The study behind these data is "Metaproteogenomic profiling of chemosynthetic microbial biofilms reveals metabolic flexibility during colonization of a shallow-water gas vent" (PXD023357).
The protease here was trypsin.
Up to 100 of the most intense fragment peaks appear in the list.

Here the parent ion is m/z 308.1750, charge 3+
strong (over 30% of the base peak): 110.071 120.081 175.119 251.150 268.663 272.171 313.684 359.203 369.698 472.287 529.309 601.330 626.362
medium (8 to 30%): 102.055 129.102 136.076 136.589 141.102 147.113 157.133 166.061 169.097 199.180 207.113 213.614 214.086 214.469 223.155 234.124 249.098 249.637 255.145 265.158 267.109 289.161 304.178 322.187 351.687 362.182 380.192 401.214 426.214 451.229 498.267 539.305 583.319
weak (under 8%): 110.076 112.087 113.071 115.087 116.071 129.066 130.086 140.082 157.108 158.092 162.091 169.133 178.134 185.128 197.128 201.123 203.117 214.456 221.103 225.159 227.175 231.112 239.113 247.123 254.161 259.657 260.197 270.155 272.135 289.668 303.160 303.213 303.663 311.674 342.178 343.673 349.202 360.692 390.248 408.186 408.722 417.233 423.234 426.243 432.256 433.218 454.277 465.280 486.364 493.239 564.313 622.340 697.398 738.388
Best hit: APGAPKPER
Posterior probability: 55%
Lower-ranked matches: APGAPKEPR (confidence 45%)
Measured neutral mass: 921.503 Da
Interpreted peaks, taking the likeliest candidate:
- 102.06: immonium E
- 112.09: immonium R-NH3
- 141.10: a2
- 157.11: y1-H2O
- 158.09: y1-NH3
- 169.10: b2
- 175.12: y1
- 265.16: y4++
- 313.68: y5++
- 349.20: y6++
- 401.21: y3
- 417.23: y8-H2O++
- 426.24: y8++
- 529.31: y4
- 626.36: y5
- 697.40: y6